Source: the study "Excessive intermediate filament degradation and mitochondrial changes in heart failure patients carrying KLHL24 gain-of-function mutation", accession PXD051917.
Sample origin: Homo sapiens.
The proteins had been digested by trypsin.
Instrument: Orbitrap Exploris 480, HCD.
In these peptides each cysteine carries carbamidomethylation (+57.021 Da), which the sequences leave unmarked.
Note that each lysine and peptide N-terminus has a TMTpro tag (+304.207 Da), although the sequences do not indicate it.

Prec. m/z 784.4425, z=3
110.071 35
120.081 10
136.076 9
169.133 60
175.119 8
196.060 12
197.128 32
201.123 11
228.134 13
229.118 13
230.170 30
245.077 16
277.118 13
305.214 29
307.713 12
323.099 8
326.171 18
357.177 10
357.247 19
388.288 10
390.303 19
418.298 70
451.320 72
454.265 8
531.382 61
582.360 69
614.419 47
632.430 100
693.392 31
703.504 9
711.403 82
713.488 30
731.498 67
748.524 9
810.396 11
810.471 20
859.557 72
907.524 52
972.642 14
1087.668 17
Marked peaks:
169.133  int. PV-CO
197.128  int. PV
201.123  int. TV
228.134  int. VQ
229.118  int. LD
245.077  int. DE
305.214  whole tag
326.171  int. PVE
357.177  int. QLD
390.303  a1
418.298  b1
451.320  y1
454.265  y5++
531.382  b2
582.360  y2
614.419  b3-H2O
632.430  b3
693.392  y3-H2O
703.504  a4
711.403  y3
713.488  b4-H2O
731.498  b4
810.471  y4
859.557  b5
907.524  y5
972.642  b6
1087.668  b7
Hits:
* IITVQLDENNPVEMK [99%]
Formula: C91[13C]14H177N21[15N]4O32S; Theoretical neutral mass: 2350.3063 Da; Matched intensity: 85%; Bond coverage: 12 of 14; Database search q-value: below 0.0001; Protein's organism: Homo sapiens; Observed mass: 2350.306 Da